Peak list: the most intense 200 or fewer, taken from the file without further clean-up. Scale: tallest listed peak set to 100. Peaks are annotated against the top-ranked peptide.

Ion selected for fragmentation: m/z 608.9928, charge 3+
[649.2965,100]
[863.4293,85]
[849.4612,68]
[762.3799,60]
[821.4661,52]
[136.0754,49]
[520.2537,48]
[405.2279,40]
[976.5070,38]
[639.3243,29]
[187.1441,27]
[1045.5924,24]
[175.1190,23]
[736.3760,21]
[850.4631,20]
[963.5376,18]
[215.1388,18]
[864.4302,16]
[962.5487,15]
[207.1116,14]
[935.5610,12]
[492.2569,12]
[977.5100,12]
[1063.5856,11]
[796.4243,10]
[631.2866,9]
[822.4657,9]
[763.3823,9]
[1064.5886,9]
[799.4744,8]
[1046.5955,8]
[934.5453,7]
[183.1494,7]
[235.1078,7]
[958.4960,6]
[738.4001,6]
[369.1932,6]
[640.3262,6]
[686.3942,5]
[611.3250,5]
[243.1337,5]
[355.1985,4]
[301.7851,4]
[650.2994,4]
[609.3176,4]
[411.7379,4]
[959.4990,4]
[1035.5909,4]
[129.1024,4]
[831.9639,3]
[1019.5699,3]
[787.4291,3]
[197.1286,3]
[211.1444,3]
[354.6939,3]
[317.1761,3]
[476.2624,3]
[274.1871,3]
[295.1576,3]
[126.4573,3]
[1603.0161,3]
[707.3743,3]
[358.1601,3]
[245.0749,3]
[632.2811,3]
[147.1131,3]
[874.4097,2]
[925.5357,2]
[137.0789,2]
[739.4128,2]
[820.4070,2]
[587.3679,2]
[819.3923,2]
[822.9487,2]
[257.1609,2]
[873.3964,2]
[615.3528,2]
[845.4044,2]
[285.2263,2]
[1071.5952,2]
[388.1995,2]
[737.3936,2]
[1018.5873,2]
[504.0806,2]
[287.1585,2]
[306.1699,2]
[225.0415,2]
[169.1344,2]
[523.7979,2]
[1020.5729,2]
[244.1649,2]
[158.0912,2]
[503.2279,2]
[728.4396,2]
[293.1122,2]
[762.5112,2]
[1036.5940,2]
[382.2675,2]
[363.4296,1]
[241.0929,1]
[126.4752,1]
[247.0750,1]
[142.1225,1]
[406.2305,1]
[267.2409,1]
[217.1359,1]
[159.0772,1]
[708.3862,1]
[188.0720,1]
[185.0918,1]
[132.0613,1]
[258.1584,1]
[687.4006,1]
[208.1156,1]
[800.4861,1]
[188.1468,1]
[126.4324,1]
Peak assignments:
m/z 175.12: y1 +R
m/z 274.19: y2 +V
m/z 405.23: y3 +M
m/z 520.25: y4 +D
m/z 649.30: y5 +E
m/z 762.38: y6 +L
m/z 863.43: y7 +T
m/z 976.51: y8 +L
m/z 235.11: b2 +YA
m/z 492.26: b4 +TR
m/z 639.32: b5 +F
m/z 736.38: b6 +P
m/z 849.46: b7 +I
m/z 962.55: b8 +L
m/z 1063.59: b9 +T
m/z 158.09: y1-NH3
m/z 257.16: y2-NH3
m/z 388.20: y3-NH3
m/z 503.23: y4-NH3
m/z 631.29: y5-H2O
m/z 958.50: y8-H2O
m/z 1071.60: y9-H2O
m/z 787.43: y13-NH3^2
m/z 822.95: y14-NH3^2
m/z 207.11: a2
m/z 611.33: a5
m/z 708.39: a6
m/z 821.47: a7
m/z 934.55: a8
m/z 1035.59: a9
m/z 183.15: int PI-CO
m/z 187.14: int LT-CO
m/z 197.13: int LT-H2O
m/z 211.14: int PI
m/z 215.14: int LT
m/z 243.13: int LE
m/z 245.07: int ED
m/z 247.08: int DM
m/z 358.16: int LED
m/z 476.26: int ATRF
m/z 136.08: Y immonium
m/z 137.08: Y immonium isotope
m/z 188.15: int LT-CO isotope
m/z 208.12: a2 isotope
m/z 406.23: y3 isotope
m/z 640.33: b5 isotope
m/z 650.30: y5 isotope
m/z 763.38: y6 isotope
m/z 822.47: a7 isotope
m/z 850.46: b7 isotope
m/z 864.43: y7 isotope
m/z 959.50: y8-H2O isotope
m/z 977.51: y8 isotope
m/z 1036.59: a9 isotope
m/z 1064.59: b9 isotope
Top hit: YATRFPILTLEDMVR, 99%
Calculated mass: 1823.9604 Da
Error: -2.1 ppm
Backbone bonds with an ion: 12 of 14
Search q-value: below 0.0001
From protein: AB hydrolase-1 domain-containing protein (SMACR_01230, A0A8S8ZK23)
Residues: 205-219
Taxon: Sordaria macrospora
Precursor neutral mass: 1823.957 Da
Residues whose order the peaks leave open: Y1-A2, T3-R4

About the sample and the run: The sample was sourced from Sordaria macrospora. The sample: strain: R19027 (wild type); genotype: wild type; genome: PRJNA391581; material: mycelium; time: 7 days; medium: BMM liquid medium; method: trypsin digestion, pH 8. Digestion: trypsin.